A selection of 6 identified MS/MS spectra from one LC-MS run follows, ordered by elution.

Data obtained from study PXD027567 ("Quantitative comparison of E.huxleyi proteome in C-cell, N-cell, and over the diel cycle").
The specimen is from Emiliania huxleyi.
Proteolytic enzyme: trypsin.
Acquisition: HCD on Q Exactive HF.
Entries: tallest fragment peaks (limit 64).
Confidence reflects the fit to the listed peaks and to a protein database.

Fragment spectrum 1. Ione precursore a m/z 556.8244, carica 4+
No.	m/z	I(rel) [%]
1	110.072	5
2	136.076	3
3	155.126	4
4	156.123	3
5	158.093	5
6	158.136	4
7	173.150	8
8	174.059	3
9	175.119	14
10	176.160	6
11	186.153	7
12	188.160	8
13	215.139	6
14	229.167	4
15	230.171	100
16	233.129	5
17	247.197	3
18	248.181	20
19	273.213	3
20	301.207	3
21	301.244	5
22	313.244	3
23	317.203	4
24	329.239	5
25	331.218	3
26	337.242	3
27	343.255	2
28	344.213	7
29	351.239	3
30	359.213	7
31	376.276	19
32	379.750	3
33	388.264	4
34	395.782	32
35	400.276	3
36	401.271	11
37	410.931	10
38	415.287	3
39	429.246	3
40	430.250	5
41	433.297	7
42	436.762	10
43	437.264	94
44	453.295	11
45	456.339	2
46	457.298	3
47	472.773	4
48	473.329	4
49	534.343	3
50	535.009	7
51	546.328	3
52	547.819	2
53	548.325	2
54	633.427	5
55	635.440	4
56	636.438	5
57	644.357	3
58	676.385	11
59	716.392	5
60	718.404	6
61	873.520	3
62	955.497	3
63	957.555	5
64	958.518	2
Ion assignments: y1 376.276, y3++ 395.782, y4++ 453.295, y6++ 546.328, y8++ 676.385, b1 344.213, b2++ 351.239, b3++ 379.750, b4 873.520, b4++ 437.264, imm. Y 136.076, cleaved tag 230.171
Candidate peptides:
- (+229.16)-NK(+229.16)GDPYADDGK(+229.16)K(+229.16) [secure, 98%]
Modifications: a TMT 6/10/11-plex tag on the N-terminus, a TMT 6/10/11-plex tag on K2, a TMT 6/10/11-plex tag on K11 and a TMT 6/10/11-plex tag on K12
Mass error: +0.6 ppm
Order not fixed by the main ion series: P5-Y6, A7-D8, G10-K11

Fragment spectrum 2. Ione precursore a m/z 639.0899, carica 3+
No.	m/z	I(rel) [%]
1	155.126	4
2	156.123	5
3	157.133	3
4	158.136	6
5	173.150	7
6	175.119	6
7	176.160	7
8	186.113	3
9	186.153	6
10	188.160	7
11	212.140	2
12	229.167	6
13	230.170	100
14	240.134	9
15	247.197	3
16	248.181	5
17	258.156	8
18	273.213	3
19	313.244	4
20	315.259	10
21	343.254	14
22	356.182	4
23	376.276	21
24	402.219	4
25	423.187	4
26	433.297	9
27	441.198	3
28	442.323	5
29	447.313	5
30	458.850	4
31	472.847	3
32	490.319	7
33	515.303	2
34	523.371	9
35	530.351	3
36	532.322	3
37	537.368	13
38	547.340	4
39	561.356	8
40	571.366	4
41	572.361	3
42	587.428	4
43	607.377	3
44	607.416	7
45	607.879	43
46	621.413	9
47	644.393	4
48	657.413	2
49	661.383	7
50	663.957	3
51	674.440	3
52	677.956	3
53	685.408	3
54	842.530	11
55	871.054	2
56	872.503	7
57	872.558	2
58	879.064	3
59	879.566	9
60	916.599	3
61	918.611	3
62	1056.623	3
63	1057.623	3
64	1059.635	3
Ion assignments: y1 376.276, y2 490.319, y3 561.356, y4 674.440, y6 842.530, b1 587.428, b2++ 472.847, b3++ 537.368, b5++ 621.413, b6++ 677.956, y4-NH3 657.413, cleaved tag 230.170
Candidate peptides:
- (+229.16)-K(+229.16)K(+229.16)EPALANK(+229.16) [secure, 99%]
Modifications: a TMT 6/10/11-plex tag on the N-terminus, a TMT 6/10/11-plex tag on K1, a TMT 6/10/11-plex tag on K2 and a TMT 6/10/11-plex tag on K9
Mass error: +2.1 ppm
Order not fixed by the main ion series: P4-A5

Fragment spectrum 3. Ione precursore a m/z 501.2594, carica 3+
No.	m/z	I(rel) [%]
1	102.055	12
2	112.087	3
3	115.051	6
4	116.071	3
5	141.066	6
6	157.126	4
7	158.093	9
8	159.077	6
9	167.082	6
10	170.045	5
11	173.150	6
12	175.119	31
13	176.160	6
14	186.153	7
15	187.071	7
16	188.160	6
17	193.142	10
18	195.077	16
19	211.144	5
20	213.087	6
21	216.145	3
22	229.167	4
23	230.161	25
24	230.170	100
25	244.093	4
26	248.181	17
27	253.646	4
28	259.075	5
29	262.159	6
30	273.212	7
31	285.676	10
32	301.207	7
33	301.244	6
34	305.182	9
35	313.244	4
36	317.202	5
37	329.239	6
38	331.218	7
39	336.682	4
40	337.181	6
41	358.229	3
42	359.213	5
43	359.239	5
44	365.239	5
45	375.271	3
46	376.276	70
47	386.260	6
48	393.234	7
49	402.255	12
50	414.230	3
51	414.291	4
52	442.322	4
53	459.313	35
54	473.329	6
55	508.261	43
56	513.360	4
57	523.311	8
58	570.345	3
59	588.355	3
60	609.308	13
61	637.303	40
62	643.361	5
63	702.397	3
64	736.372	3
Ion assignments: y1 376.276, y2 523.311, y2++ 262.159, b1 393.234, b2 508.261, b3 637.303, b4 736.372, y2-CH4SO 459.313, y2-CH4SO++ 230.161, y2-NH3++ 253.646, y3-CH4SO 588.355, y5-CH4SO 702.397, a1 365.239, a3 609.308, internal GGE 244.093, imm. E 102.055, cleaved tag 230.170
Candidate peptides:
- (+229.16)-YDEVGGEM(+15.99)K(+229.16) [secure, 99%]
Modifications: a TMT 6/10/11-plex tag on the N-terminus, oxidation on M8 and a TMT 6/10/11-plex tag on K9
Mass error: +1.8 ppm
Order not fixed by the main ion series: G5-E7

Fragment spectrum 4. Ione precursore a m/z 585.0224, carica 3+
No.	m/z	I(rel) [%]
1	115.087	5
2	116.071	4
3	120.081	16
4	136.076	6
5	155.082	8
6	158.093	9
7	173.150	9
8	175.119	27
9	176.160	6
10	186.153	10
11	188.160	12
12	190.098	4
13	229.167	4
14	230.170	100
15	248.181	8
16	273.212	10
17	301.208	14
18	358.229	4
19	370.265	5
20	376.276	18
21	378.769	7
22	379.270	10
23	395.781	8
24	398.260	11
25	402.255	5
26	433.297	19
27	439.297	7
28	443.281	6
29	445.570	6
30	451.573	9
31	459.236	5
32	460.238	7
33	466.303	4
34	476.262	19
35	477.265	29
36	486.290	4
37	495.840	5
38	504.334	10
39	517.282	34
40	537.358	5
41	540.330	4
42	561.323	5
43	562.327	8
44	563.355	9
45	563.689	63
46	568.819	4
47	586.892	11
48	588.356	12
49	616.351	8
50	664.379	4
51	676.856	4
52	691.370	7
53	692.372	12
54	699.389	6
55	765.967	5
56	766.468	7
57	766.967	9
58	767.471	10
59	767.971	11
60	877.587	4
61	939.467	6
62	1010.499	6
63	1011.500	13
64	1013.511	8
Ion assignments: y1 376.276, y3++ 395.781, y4 877.587, y4++ 439.297, y5++ 495.840, b1 301.208, b2 402.255, b3 517.282, b4 616.351, b5-CH4SO 699.389, a1 273.212, a4 588.356, p-CH4SO+++ 563.689, cleaved tag 230.170
Candidate peptides:
- (+229.16)-ATDVM(+15.99)LSGK(+229.16)K(+229.16) [secure, 98%]
Modifications: a TMT 6/10/11-plex tag on the N-terminus, oxidation on M5, a TMT 6/10/11-plex tag on K9 and a TMT 6/10/11-plex tag on K10
Mass error: +1.7 ppm
Order not fixed by the main ion series: G8-K9

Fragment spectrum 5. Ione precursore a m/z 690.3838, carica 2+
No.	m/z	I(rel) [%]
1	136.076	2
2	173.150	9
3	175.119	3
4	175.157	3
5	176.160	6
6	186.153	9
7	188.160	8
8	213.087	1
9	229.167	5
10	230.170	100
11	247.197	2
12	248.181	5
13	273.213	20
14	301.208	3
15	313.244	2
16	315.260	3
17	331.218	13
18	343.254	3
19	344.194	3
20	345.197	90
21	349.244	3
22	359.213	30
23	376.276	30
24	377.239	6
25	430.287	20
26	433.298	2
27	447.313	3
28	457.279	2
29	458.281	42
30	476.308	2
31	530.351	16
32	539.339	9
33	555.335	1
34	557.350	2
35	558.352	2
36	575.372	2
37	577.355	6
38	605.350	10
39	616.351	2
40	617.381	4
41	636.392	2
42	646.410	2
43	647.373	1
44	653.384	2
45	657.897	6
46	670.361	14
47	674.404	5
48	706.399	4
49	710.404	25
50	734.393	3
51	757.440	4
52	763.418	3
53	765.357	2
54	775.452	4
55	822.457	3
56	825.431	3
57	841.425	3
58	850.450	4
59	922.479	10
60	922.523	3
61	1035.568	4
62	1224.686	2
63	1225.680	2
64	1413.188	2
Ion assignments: y1 376.276, y2 539.339, y3 653.384, y4 710.404, y5 825.431, y6 922.479, y7 1035.568, b1 345.197, b2 458.281, b3 555.335, b4 670.361, b6 841.425, a2 430.287, internal PD 213.087, imm. Y 136.076, cleaved tag 230.170
Candidate peptides:
- (+229.16)-DLPDGNYK(+229.16) [secure, 99%]
Modifications: a TMT 6/10/11-plex tag on the N-terminus and a TMT 6/10/11-plex tag on K8
Mass error: +2.3 ppm
Order not fixed by the main ion series: none

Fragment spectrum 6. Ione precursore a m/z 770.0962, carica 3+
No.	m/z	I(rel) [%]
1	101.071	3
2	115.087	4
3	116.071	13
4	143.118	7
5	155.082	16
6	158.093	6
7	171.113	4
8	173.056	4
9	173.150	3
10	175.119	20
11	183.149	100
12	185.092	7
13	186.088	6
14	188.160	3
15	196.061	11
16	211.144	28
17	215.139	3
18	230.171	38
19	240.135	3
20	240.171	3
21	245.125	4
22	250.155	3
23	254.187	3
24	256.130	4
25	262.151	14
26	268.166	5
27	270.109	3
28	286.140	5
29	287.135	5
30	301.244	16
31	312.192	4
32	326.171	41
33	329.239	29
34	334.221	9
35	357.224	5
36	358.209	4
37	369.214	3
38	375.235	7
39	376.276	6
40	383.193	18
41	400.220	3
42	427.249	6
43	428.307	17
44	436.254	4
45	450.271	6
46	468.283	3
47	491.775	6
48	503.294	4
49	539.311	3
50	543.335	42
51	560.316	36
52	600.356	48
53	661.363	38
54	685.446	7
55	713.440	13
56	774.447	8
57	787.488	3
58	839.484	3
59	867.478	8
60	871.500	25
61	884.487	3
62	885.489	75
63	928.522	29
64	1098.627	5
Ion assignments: y1 175.119, y2 262.151, y3 375.235, y4 503.294, y5 560.316, y6 661.363, y7 774.447, y8 871.500, y8++ 436.254, y9 928.522, y11 1098.627, b1 329.239, b2 428.307, b3 543.335, b4 600.356, b5 713.440, b7 885.489, y1-NH3 158.093, y2-NH3 245.125, y3-H2O 357.224, y3-NH3 358.209, y8-H2O++ 427.249, b7-H2O 867.478, a1 301.244, a5 685.446, internal GL-CO 143.118, internal GP 155.082, internal GL 171.113, internal DG 173.056, internal PI-CO 183.149, internal GQ 186.088, internal PI 211.144, internal LT 215.139, internal LGP 268.166, internal GDP 270.109, internal DGL 286.140, internal TGQ 287.135, internal PLT 312.192, internal DPI 326.171, internal GPLT 369.214, internal LGDP 383.193, internal LTGQ 400.220, imm. Q 101.071, cleaved tag 230.171
Candidate peptides:
- (+229.16)-VVDGLGDPIDGLGPLTGQLSR [secure, 99%]
Modifications: a TMT 6/10/11-plex tag on the N-terminus
Mass error: +1.3 ppm
Order not fixed by the main ion series: G6-D7, P8-D10, G11-L12